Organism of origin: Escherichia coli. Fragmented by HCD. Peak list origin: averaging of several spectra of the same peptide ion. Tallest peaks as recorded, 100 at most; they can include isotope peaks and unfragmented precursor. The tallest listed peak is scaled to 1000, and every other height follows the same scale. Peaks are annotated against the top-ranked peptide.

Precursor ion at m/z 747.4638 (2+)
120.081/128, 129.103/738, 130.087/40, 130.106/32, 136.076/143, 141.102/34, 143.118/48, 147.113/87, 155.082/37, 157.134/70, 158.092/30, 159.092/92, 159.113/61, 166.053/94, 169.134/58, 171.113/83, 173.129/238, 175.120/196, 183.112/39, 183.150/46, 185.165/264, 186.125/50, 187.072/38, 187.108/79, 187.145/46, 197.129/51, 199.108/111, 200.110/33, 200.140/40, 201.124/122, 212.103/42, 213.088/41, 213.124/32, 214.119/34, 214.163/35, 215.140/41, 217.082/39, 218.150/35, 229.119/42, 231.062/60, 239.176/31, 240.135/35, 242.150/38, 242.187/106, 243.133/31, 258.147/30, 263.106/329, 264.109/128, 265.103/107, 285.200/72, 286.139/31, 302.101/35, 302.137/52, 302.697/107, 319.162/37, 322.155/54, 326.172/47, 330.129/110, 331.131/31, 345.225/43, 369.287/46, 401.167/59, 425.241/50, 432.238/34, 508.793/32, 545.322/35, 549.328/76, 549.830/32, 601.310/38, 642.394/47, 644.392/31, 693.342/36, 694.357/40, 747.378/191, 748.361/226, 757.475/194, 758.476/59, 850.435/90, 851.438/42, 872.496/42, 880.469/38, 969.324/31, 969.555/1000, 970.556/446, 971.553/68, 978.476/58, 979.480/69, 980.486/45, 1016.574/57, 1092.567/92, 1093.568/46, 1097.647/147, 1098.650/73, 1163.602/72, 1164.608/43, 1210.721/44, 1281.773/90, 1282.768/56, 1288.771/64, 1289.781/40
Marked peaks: 175.120 is y1+, 432.238 is y3+, 545.322 is y4+, 644.392 is y5+, 757.475 is y6+, 872.496 is y7+, 969.555 is y8+, 1097.647 is y9+, 549.328 is y9++, 1210.721 is y10+, 1281.773 is y11+, 158.092 is y1-NH3+, 185.165 is a2+, 326.172 is int. PDL, 425.241 is int. PDLV, 159.092 is W immonium, 549.830 is y9++ iso1, 758.476 is y6+ iso1, 970.556 is y8+ iso1, 971.553 is y8+ iso2, 1098.650 is y9+ iso1, 1282.768 is y11+ iso1
ID: IVALKPDLVIAWR (99%)
Modifications: none
Calculated monoisotopic mass: 1492.9130 Da
Share of listed intensity explained: 35%
Bonds covered: 10 of 12
Order not shown by the fragments: I1-V2, A11-W12